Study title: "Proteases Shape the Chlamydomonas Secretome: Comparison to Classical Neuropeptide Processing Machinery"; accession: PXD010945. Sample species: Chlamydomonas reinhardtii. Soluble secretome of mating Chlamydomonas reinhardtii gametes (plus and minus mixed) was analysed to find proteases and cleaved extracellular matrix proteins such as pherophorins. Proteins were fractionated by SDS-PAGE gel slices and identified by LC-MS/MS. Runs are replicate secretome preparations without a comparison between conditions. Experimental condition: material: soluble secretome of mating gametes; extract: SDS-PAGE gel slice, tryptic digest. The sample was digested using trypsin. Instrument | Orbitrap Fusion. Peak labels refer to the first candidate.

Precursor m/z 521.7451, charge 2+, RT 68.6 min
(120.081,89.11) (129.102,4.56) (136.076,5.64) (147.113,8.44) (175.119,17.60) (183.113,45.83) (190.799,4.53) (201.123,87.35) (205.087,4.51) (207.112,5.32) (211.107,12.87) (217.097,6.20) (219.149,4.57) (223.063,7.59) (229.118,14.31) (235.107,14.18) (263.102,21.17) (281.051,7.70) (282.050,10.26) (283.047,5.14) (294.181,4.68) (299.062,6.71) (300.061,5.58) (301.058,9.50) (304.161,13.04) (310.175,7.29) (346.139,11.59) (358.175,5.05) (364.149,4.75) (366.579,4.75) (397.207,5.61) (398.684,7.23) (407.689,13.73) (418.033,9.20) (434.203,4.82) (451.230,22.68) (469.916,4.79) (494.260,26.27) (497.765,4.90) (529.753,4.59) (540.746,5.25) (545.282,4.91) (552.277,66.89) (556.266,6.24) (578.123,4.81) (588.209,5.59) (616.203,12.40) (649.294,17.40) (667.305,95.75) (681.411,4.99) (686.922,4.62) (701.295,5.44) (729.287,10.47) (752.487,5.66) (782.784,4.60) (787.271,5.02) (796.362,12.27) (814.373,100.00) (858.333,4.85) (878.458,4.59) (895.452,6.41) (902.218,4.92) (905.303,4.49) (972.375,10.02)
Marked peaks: y1 +R (175.119) | y2 +E (304.161) | y3 +F (451.230) | y4 +T (552.277) | y5 +D (667.305) | y6 +F (814.373) | y6²⁺ (407.689) | b2 +EV (229.118) | y3-NH3 (434.203) | y5-H2O (649.294) | y6-H2O (796.362) | y6-H2O²⁺ (398.684) | b2-H2O (211.107) | b3-H2O (358.175) | a2 (201.123) | FD-CO internal (235.107) | FD internal (263.102) | FDT-H2O internal (346.139) | FDT internal (364.149) | F immonium (120.081)
Candidate sequences:
- EVFDTFER, probability 99%
Mods: none | Molecular formula: C47H67N11O16 | Error: -1.0 ppm | Cleavages seen: 6 of 7 | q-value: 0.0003 | From protein: heme oxygenase (biliverdin-producing) (CHLRE_10g423500v5, A0A2K3D9D4) | Species: Chlamydomonas reinhardtii | Precursor neutral mass: 1041.476 Da